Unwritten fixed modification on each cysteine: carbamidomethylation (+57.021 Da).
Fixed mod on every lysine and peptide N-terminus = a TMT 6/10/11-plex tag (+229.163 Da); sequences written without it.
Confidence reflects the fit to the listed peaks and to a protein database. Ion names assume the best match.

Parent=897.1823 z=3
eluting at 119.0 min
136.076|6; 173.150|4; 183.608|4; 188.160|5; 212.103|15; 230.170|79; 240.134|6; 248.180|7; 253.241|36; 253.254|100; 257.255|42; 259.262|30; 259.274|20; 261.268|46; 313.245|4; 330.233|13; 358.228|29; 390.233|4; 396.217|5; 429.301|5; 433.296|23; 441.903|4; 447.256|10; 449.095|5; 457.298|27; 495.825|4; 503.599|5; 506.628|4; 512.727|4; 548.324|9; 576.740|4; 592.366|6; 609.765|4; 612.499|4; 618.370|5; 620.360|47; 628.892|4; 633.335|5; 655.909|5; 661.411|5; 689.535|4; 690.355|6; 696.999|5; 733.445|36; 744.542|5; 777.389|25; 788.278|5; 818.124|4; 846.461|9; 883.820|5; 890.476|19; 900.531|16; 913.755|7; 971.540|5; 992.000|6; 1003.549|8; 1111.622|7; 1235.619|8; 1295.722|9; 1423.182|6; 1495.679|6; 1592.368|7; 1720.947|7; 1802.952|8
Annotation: 136.08 = Imm-Y, 230.17 = tag ion, 240.13 = internal PAA, 330.23 = a1, 358.23 = b1, 429.30 = a2, 433.30 = y2, 457.30 = b2, 548.32 = y3, 592.37 = a3, 620.36 = b3, 661.41 = y4, 733.45 = b4, 846.46 = internal PNYNK, 900.53 = y7, 1111.62 = y9
Peptide: QVYIPNYNKPNPAAIDGK (high)
Calculated mass: 2688.5208 Da
Intensity explained: 37%
Bonds covered: 9 of 17
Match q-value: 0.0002
Protein match: Metastasis-associated protein MTA (MGAL_10B092860, A0A8B6DSR0)
Taxon: Mytilus galloprovincialis
Neutral mass: 2688.525 Da

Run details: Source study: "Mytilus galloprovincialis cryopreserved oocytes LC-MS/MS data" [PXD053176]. Biological source: Mytilus galloprovincialis. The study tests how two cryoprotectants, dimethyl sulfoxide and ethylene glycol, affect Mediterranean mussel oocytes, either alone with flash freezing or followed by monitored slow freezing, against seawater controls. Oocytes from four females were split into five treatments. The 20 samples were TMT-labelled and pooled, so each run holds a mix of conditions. Experimental condition: material: oocytes; multiplexed conditions: seawater control, DMSO 1.5 M, ethylene glycol 1.5 M, each cryoprotectant with flash freezing or monitored slow freezing; fraction: 7. Protease for the digest: trypsin. Recorded on LTQ Orbitrap Elite.